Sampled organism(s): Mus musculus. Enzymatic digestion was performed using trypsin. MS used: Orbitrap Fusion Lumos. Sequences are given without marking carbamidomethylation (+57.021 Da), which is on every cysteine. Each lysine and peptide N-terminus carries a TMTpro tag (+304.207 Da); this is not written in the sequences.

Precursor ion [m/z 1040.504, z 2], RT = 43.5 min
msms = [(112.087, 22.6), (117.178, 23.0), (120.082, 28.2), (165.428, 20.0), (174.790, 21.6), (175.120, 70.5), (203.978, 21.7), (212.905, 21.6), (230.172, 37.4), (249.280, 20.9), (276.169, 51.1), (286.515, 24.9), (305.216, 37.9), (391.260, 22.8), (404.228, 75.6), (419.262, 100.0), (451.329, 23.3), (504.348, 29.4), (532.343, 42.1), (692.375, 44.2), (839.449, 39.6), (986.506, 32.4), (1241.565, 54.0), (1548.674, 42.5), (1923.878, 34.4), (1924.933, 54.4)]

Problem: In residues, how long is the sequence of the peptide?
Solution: It contains 15 residues.

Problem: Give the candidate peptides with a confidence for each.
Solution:
* NICFFSTNCVEGTAR | 99%

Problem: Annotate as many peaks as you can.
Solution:
imm R-17: 112.087
imm F: 120.082
y1: 175.120
intact tag: 305.216
a1: 391.260
y4: 404.228
b1: 419.262
a2: 504.348
b2: 532.343
b3: 692.375
b4: 839.449
b5: 986.506
y11: 1241.565
y13: 1548.674